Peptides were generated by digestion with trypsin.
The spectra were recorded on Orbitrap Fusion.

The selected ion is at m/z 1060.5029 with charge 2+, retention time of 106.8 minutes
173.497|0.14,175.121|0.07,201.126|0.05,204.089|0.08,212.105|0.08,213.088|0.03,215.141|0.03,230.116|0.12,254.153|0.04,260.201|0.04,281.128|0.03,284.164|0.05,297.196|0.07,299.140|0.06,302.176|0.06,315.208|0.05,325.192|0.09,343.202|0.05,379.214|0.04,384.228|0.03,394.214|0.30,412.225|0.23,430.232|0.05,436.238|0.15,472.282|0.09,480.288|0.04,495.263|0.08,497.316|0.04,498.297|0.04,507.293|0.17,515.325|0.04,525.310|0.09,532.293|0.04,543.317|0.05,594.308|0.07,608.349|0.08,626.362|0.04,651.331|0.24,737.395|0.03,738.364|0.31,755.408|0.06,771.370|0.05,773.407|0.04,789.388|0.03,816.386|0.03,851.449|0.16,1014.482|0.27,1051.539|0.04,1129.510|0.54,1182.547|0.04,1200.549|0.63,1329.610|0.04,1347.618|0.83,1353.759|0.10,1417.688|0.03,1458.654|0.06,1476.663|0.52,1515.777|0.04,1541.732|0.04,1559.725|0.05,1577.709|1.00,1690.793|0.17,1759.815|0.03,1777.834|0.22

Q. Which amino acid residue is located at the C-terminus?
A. Arginine, R.

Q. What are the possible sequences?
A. {"AGTLSITEFADM[Dioxidation]LSGSAGGFR": "probable"}

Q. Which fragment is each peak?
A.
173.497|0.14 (?),175.121|0.07 (y1),201.126|0.05 (LS internal),204.089|0.08 (?),212.105|0.08 (b3-H2O),213.088|0.03 (?),215.141|0.03 (TL internal),230.116|0.12 (b3),254.153|0.04 (?),260.201|0.04 (?),281.128|0.03 (?),284.164|0.05 (TLS-H2O internal),297.196|0.07 (?),299.140|0.06 (?),302.176|0.06 (TLS internal),315.208|0.05 (a4),325.192|0.09 (b4-H2O),343.202|0.05 (b4),379.214|0.04 (y3),384.228|0.03 (?),394.214|0.30 (?),412.225|0.23 (b5-H2O),430.232|0.05 (b5),436.238|0.15 (y4),472.282|0.09 (?),480.288|0.04 (?),495.263|0.08 (?),497.316|0.04 (?),498.297|0.04 (?),507.293|0.17 (?),515.325|0.04 (a6),525.310|0.09 (b6-H2O),532.293|0.04 (?),543.317|0.05 (b6),594.308|0.07 (y6),608.349|0.08 (?),626.362|0.04 (b7-H2O),651.331|0.24 (y7),737.395|0.03 (?),738.364|0.31 (y8),755.408|0.06 (b8-H2O),771.370|0.05 (?),773.407|0.04 (b8),789.388|0.03 (?),816.386|0.03 (?),851.449|0.16 (y9),1014.482|0.27 (y10),1051.539|0.04 (?),1129.510|0.54 (y11),1182.547|0.04 (y12-H2O),1200.549|0.63 (y12),1329.610|0.04 (y13-H2O),1347.618|0.83 (y13),1353.759|0.10 (?),1417.688|0.03 (?),1458.654|0.06 (y14-H2O),1476.663|0.52 (y14),1515.777|0.04 (?),1541.732|0.04 (?),1559.725|0.05 (?),1577.709|1.00 (y15),1690.793|0.17 (y16),1759.815|0.03 (y17-H2O),1777.834|0.22 (y17)

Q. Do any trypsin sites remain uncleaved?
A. There are none.

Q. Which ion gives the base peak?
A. The peak at m/z 1577.709 belongs to y15, i.e. the last 15 residues (TEFADMLSGSAGGFR), charge 1+.